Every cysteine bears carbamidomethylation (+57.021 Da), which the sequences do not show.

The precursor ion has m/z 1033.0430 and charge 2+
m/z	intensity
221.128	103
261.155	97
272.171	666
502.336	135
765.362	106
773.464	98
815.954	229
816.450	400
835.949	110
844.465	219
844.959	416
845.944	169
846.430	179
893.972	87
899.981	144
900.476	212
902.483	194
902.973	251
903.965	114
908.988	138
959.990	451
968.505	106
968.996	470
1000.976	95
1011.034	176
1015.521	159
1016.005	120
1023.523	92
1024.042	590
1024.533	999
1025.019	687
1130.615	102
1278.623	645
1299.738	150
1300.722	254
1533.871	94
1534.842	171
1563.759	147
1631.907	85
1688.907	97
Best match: TFQGPPHGIQ(deam)VERDKLNK
Reliability: 95%
Other contenders: n/a
Modifications: deamidation on Q10
Monoisotopic mass: 2064.0752 Da
Precursor mass error: -1.8 ppm
Fragment annotation: 1024.533: parent-NH3^2+ | 1024.042: parent-H2O^2+ | 959.990: b17^2+ | 844.959: y15^2+ | 816.450: y14^2+ | 1300.722: y11 | 902.973: b16^2+ | 900.476: y16-NH3^2+ | 846.430: b15^2+ | 1534.842: y13 | 1563.759: b14 | 899.981: y16-H2O^2+ | 908.988: y16^2+ | 502.336: y4 | 835.949: y15-H2O^2+ | 765.362: b7 | 221.128: a2 | 1130.615: y9 | 773.464: y6 | 1688.907: y15 | 261.155: y2 | 893.972: b16-H2O^2+ | 1631.907: y14

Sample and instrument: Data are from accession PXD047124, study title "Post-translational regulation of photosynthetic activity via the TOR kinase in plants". Organism: Nicotiana benthamiana. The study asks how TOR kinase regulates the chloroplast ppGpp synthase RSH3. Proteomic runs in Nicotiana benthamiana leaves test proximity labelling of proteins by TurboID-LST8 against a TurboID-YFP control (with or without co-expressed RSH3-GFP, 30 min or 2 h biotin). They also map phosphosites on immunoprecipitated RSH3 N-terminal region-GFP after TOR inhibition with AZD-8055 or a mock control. Recorded for this sample: material: leaf; treatment: vehicle (DMSO). Protease: trypsin. The instrument in this experiment was Q Exactive; ions were fragmented by HCD.